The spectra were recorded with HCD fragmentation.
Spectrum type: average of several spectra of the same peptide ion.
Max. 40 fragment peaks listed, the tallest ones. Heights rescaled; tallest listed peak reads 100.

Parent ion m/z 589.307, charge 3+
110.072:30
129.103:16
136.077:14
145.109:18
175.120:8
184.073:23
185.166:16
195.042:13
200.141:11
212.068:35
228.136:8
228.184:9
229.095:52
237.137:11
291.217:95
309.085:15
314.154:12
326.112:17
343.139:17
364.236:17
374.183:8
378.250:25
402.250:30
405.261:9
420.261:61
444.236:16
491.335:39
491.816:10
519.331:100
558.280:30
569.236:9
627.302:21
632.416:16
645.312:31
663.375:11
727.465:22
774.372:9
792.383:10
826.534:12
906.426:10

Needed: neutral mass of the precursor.
1764.899 Da, the result of (m/z minus 1.00728) times 3.

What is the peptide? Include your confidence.
1. [+144.1021]-ANNNSFNNNIVEK[+144.1021] - 0.99

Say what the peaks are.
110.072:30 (unknown)
129.103:16 (unknown)
136.077:14 (unknown)
145.109:18 (tag ion)
175.120:8 (unknown)
184.073:23 (unknown)
185.166:16 (unknown)
195.042:13 (unknown)
200.141:11 (internal NI-CO)
212.068:35 (unknown)
228.136:8 (internal NI)
228.184:9 (unknown)
229.095:52 (internal NN)
237.137:11 (unknown)
291.217:95 (y1)
309.085:15 (unknown)
314.154:12 (unknown)
326.112:17 (unknown)
343.139:17 (internal NNN)
364.236:17 (unknown)
374.183:8 (unknown)
378.250:25 (unknown)
402.250:30 (y2-H2O)
405.261:9 (unknown)
420.261:61 (y2)
444.236:16 (b3)
491.335:39 (unknown)
491.816:10 (unknown)
519.331:100 (y3)
558.280:30 (b4)
569.236:9 (unknown)
627.302:21 (b5-H2O)
632.416:16 (y4)
645.312:31 (b5)
663.375:11 (unknown)
727.465:22 (unknown)
774.372:9 (b6-H2O)
792.383:10 (b6)
826.534:12 (unknown)
906.426:10 (b7)

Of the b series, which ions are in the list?
b3, b4, b5, b6 and b7.

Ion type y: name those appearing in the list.
y1, y2, y3 and y4.